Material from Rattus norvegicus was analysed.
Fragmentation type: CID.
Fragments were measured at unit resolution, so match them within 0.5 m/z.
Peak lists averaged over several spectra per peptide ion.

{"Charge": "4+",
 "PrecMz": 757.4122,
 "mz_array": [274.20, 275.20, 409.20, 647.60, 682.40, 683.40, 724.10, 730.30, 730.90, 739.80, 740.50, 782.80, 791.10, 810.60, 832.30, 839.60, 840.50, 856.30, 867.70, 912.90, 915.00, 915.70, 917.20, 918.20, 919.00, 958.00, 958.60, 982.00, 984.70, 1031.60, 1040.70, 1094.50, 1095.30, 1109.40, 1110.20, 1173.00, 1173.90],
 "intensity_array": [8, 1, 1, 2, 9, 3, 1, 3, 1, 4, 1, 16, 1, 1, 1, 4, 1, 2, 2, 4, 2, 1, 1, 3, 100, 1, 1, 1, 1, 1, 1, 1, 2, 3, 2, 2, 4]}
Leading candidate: KRPEVTKPEEVASEEEKLHKPPVDVR - 90%
Modified residues: none | Molecular formula: C132H220N38O43 | Calculated mass: 3025.6196 Da | Matched intensity: 28% | Protein's organism: Rattus norvegicus | Residues whose order the peaks leave open: K1-K7, P8-V11, A12-H19, P21-D24, V25-R26
Labelled peaks:
- 274.20: y2
- 682.40: y6
- 683.40: y6 isotope
- 730.30: y19 3+
- 739.80: b19 3+
- 782.80: b20 3+ or b14-NH3 2+
- 839.60: b7
- 840.50: b7 isotope
- 867.70: y15 2+
- 1109.40: b19 2+
- 1173.00: b20 2+